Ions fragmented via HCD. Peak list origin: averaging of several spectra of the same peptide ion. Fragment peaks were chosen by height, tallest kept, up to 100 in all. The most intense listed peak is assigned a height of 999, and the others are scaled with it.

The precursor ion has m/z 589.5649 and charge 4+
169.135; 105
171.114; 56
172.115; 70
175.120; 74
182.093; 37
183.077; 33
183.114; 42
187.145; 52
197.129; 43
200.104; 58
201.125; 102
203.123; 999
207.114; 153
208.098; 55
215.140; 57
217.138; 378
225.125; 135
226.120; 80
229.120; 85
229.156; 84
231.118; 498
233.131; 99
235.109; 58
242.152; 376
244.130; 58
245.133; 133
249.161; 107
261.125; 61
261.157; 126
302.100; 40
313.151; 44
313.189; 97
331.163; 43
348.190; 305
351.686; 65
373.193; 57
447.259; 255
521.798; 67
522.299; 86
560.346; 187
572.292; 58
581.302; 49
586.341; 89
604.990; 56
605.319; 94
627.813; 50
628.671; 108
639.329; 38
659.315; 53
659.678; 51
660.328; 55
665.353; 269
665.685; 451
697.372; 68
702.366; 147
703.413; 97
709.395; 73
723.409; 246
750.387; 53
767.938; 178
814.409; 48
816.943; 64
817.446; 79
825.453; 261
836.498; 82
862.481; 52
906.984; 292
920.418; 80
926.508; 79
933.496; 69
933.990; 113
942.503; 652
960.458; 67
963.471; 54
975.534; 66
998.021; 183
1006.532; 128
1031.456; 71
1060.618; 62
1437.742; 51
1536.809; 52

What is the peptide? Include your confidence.
VMLQAYDEGRLDKLYIVSNK
Certainty: near certain, 99%

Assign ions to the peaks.
* 203.123 = a2
* 942.503 = y16 2+
* 231.118 = b2
* 217.138 = int ML-CO
* 242.152 = int LQ
* 348.190 = y3
* 906.984 = y15 2+
* 825.453 = y14 2+
* 447.259 = y4
* 723.409 = y6
* 560.346 = y5
* 998.021 = y17-NH3 2+
* 767.938 = y13 2+
* 207.114 = int AY-CO
* 245.133 = int ML
* 1006.532 = y17 2+
* 261.157 = y2
* 933.990 = y16-NH3 2+
* 628.671 = y16 3+
* 201.125 = int LD-CO
* 313.189 = int LQA
* 703.413 = y12 2+
* 605.319 = y15 3+ M+1
* 229.120 = int LD
* 836.498 = y7
* 933.496 = y16-H2O 2+
* 200.104 = int QA
* 244.130 = y2-NH3
* 235.109 = int AY
* 373.193 = int MLQ
* 604.990 = y15 3+
* 331.163 = y3-NH3
* 302.100 = int DEG

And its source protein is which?
ATP synthase gamma chain (atpG, P0ABA6), residues 155 to 174.

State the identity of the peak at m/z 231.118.
The peak at m/z 231.118 comes from b2, that is, the first 2 residues (VM), charge 1+.

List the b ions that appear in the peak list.
b2.

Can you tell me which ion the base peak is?
The annotation at m/z 203.123 is a2, which stands for the first 2 residues (VM), charge 1+, minus CO.